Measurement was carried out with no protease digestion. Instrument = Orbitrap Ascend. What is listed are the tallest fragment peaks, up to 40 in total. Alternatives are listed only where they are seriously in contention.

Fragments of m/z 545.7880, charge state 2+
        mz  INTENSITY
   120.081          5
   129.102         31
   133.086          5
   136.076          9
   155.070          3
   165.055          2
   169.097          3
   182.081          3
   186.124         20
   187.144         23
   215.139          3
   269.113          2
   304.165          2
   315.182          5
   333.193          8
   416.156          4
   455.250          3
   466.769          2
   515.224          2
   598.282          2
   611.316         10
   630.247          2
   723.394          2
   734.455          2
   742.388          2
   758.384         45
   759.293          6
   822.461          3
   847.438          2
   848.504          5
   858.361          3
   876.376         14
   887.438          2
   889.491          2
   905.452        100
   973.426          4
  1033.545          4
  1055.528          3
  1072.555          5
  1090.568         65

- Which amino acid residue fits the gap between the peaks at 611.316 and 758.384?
  That is a gap of 147.068, so it matches phenylalanine (F) (residue mass 147.068).

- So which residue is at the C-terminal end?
  Tyrosine, symbol Y.

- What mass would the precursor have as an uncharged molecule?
  1089.561 Da, from (m/z − 1.00728) × 2.

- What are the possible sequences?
  GKFFSRVSY (almost certain)

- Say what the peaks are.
  y(1) 182.081
y(2) 269.113
y(5) 611.316
y(6) 758.384
y(7) 905.452
y(8) 1033.545
b(2) 186.124
b(3) 333.193
b(6) 723.394
b(7) 822.461
b(8) 2+ 455.250
y(7)-H2O 887.438
b(2)-NH3 169.097
b(3)-H2O 315.182
prec 1090.568
F immonium 120.081
Y immonium 136.076